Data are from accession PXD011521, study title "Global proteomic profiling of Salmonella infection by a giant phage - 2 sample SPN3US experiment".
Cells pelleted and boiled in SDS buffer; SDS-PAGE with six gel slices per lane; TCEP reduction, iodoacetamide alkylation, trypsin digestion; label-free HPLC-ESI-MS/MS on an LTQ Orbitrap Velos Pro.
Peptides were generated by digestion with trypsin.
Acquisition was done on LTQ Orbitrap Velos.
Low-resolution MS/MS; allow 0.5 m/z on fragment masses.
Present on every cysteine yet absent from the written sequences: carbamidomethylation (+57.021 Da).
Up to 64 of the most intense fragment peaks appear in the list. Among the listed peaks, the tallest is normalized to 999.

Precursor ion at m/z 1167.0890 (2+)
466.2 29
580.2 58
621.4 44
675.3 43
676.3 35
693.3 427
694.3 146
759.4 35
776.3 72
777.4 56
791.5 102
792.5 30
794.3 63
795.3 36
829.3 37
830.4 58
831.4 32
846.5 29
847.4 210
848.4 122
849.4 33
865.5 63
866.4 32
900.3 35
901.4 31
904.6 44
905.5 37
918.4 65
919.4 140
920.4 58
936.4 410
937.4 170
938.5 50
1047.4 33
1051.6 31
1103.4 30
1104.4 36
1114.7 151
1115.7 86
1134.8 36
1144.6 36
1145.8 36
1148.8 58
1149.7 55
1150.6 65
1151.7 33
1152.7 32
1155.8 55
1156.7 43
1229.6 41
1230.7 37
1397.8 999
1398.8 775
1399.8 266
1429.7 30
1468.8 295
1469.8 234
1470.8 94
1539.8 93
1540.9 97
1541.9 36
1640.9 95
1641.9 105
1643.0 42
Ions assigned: 621.4 -> y(5), 791.5 -> y(7) +GL, 904.6 -> y(8) +L, 1114.7 -> y(10) +PI, 1229.6 -> y(11) +D, 1397.8 -> y(13) +PA, 1468.8 -> y(14) +A, 1539.8 -> y(15) +A, 1640.9 -> y(16) +T, 466.2 -> b(3) +(ac)-M(ox)FE, 580.2 -> b(4) +N, 693.3 -> b(5) +I, 794.3 -> b(6) +T, 865.5 -> b(7) +A, 936.4 -> b(8) +A, 1104.4 -> b(10) +PA, 1429.7 -> b(13) +DPI, 675.3 -> b(5)-H2O, 776.3 -> b(6)-H2O, 847.4 -> b(7)-H2O, 918.4 -> b(8)-H2O, 919.4 -> b(8)-NH3, 694.3 -> b(5) iso1, 792.5 -> y(7) iso1, 795.3 -> b(6) iso1, 866.4 -> b(7) iso1, 920.4 -> b(8)-NH3 iso1, 937.4 -> b(8) iso1, 1115.7 -> y(10) iso1, 1230.7 -> y(11) iso1, 1398.8 -> y(13) iso1, 1469.8 -> y(14) iso1, 1540.9 -> y(15) iso1, 1641.9 -> y(16) iso1
Leading candidate: (ac)-M(ox)FENITAAPADPILGLADLFR 99%
Precursor mass error: -5.9 ppm
Residues whose order the peaks leave open: M1-E3, P9-A10, P12-I13, G15-L16, A17-R21